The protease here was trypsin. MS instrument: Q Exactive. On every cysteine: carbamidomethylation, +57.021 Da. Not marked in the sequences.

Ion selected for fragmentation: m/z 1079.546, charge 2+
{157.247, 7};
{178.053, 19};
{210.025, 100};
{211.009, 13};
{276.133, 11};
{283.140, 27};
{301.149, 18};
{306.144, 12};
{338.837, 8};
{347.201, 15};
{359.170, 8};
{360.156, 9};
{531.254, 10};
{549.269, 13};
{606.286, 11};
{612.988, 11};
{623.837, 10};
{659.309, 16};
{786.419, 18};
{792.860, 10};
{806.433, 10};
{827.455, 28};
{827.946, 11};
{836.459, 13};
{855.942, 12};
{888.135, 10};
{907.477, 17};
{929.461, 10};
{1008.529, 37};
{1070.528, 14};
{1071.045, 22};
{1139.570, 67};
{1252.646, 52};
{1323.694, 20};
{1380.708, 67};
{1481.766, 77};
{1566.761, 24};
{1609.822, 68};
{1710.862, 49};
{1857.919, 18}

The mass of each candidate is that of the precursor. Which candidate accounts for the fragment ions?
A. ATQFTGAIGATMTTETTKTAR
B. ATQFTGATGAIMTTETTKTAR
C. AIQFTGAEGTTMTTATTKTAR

(B)

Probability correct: 0.99
Fragment annotation: [(1481.766, "y14"), (1609.822, "y16"), (1380.708, "y13"), (1139.570, "y10"), (1252.646, "y11"), (1710.862, "y17"), (1008.529, "y9"), (283.140, "b3-H2O"), (1071.045, "parent-NH3++"), (1323.694, "y12"), (301.149, "b3"), (1857.919, "y18"), (907.477, "y8"), (659.309, "b7-H2O"), (347.201, "y3"), (1070.528, "parent-H2O++"), (549.269, "b5"), (855.942, "y17++"), (306.144, "internal FTG"), (606.286, "b6"), (276.133, "internal QF"), (929.461, "y18++"), (806.433, "y7"), (531.254, "b5-H2O")]